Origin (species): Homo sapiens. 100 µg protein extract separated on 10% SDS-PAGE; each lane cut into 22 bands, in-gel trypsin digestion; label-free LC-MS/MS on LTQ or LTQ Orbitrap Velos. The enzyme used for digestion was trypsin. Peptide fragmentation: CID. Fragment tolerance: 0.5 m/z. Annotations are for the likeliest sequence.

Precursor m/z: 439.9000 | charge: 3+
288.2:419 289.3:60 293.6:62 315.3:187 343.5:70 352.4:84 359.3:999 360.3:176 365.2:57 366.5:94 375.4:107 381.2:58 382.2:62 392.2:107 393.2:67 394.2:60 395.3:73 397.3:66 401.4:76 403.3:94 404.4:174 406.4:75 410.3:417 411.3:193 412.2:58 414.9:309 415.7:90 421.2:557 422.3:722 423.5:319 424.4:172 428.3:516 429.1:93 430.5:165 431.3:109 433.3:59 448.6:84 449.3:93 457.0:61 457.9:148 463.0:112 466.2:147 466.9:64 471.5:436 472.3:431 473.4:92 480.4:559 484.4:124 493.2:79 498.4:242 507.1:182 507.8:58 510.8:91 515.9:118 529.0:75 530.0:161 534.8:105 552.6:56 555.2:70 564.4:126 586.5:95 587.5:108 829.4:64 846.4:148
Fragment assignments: 288.2 y2, 375.4 y3, 587.5 y5, 829.4 y8, 366.5 b7^2, 846.4 b8, 515.9 b10^2, 414.9 b8-H2O^2 or y8^2
First choice: FLLDNGADPSLR
Match confidence: moderate, 70%
Runners-up: M[Oxidation]SSVSPIQIPSR [very low, 5%]